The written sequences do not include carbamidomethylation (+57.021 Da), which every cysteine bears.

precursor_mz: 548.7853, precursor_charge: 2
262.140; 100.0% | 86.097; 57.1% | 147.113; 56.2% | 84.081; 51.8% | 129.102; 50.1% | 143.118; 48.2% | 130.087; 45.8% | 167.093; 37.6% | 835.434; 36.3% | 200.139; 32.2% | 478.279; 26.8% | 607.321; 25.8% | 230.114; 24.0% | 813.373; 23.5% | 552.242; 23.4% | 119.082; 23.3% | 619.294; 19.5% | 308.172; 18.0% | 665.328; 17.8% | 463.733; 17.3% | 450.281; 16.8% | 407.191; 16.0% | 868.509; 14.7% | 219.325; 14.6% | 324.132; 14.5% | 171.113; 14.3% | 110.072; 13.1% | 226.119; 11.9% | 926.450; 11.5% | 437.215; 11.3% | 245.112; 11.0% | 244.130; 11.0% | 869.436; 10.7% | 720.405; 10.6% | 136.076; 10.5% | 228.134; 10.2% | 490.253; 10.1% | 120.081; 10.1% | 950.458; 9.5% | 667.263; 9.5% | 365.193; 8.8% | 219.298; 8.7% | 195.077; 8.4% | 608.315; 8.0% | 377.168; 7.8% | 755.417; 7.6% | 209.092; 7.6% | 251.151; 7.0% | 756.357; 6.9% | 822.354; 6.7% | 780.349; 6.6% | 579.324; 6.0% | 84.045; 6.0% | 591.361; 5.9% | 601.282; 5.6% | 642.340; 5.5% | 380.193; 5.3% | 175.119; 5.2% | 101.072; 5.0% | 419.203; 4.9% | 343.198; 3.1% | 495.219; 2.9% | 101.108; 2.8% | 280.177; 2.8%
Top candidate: unknown
Neutral mass: 1095.556 Da

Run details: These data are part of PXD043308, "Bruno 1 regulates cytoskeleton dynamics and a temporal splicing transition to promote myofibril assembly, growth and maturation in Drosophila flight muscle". Sample species: Drosophila melanogaster. The study examines how the CELF family RNA-binding protein Bruno 1 (Bru1) controls myofibril assembly, growth and maturation and a developmental splicing transition in Drosophila indirect flight muscle. Whole-proteome label-free mass spectrometry compared control (w1118) and bru1 mutant (bru1M2) flight muscle at 72 h after puparium formation and in 1-day adults, with 4 biological replicates per genotype, alongside mRNA-Seq. Sample conditions: material: flight muscle. The proteins underwent trypsin digestion. Spectra were recorded on Q Exactive HF using HCD fragmentation.